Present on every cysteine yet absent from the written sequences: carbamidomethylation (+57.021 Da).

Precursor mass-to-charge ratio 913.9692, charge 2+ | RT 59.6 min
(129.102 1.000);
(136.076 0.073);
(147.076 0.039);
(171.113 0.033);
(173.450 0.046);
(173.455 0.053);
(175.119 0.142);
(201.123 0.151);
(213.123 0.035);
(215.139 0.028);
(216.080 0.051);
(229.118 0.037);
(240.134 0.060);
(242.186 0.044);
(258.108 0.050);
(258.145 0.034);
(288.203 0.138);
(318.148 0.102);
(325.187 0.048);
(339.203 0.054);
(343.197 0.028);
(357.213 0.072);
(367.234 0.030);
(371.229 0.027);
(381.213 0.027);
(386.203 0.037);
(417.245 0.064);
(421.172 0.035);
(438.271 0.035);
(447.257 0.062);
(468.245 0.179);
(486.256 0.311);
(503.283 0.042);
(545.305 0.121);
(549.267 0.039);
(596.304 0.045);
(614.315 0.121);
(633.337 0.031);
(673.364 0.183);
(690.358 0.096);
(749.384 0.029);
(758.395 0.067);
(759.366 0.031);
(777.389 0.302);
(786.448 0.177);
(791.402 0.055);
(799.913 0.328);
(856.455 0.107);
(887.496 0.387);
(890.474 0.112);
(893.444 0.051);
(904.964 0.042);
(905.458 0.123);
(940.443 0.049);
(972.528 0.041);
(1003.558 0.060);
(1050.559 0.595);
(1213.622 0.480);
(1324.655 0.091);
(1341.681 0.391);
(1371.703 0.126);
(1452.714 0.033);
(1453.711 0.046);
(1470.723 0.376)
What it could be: {"DLKEQYYTLQQELR": "99%"}
Modified residues: none | Molecular formula: C81H127N21O27 | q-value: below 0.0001 | Protein match: GTPase Obg (obg, A0AA86AJM4) | Protein positions: 251-264 | Neutral mass: 1825.924 Da
Labelled peaks: 1050.559 = y8+, 1213.622 = y9+, 1341.681 = y10+, 887.496 = y7+, 1470.723 = y11+, 799.913 = y12++, 486.256 = b4+, 673.364 = y5+, 468.245 = b4-H2O+, 786.448 = y6+, 201.123 = a2+, 175.119 = y1+, 288.203 = y2+, 905.458 = parent-NH3++, 614.315 = b5+, 545.305 = y4+, 856.455 = y13++, 1324.655 = y10-NH3+, 136.076 = Y immonium, 357.213 = b3+, 417.245 = y3+, 240.134 = internal KE-H2O, 791.402 = y12-NH3++, 339.203 = b3-H2O+, 258.108 = internal EQ, 940.443 = b7+, 325.187 = internal TLQ-H2O, 1453.711 = y11-H2O+ 13C, 596.304 = b5-H2O+, 242.186 = internal LK, 904.964 = parent-H2O++, 549.267 = internal KEQY, 386.203 = internal KEQ, 229.118 = b2+, 421.172 = internal EQY, 258.145 = internal KE, 1452.714 = y11-H2O+, 759.366 = b6-H2O+, 343.197 = internal TLQ, 215.139 = internal TL, 371.229 = internal LKE

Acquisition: Organisms in this study: Sulfurospirillum multivorans and Sulfurospirillum cavolei NBRC 109482. The sample: material: cells; extract: crude extract, short SDS gel cleanup. Protein digestion was performed with trypsin. Fragmentation by HCD; spectra measured on Orbitrap Fusion.